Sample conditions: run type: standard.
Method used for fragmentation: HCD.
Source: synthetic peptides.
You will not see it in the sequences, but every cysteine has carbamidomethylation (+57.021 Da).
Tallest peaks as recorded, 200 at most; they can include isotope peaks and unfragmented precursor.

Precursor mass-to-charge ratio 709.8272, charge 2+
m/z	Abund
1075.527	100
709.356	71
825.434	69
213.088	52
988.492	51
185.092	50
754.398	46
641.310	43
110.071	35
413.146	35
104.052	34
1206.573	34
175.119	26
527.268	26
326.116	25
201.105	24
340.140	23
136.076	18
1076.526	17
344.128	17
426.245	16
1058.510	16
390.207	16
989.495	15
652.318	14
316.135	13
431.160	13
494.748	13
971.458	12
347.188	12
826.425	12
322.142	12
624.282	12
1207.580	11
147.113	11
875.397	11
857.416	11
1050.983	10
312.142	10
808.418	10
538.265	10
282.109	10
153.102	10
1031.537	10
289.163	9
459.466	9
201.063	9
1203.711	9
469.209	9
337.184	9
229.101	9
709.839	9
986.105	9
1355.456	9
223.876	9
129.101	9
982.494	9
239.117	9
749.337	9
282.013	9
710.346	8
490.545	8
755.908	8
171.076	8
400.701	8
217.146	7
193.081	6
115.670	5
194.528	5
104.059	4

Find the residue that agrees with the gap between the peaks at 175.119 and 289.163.
The spacing of 114.044 matches asparagine (N), whose residue mass is 114.043.

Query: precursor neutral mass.
1417.640 Da = 2 × (m/z − 1.00728).

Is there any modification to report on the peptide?
Negative.

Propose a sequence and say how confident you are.
- DPMSYALNHTNR, probability 99%

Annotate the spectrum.
* 175.119 = y1
* 289.163 = y2
* 390.207 = y3
* 527.268 = y4
* 641.310 = y5
* 754.398 = y6
* 825.434 = y7
* 988.492 = y8
* 494.748 = y8^2
* 1075.527 = y9
* 538.265 = y9^2
* 1206.573 = y10
* 652.318 = y11^2
* 213.088 = b2
* 344.128 = b3
* 431.160 = b4
* 624.282 = y5-NH3
* 808.418 = y7-NH3
* 971.458 = y8-NH3
* 1058.510 = y9-NH3
* 326.116 = b3-H2O
* 413.146 = b4-H2O
* 185.092 = a2
* 316.135 = a3
* 201.105 = PM-CO internal
* 229.101 = PM internal
* 322.142 = SYA internal
* 104.052 = imm M
* 110.071 = imm H
* 136.076 = imm Y
* 989.495 = y8 iso1
* 1076.526 = y9 iso1
* 1207.580 = y10 iso1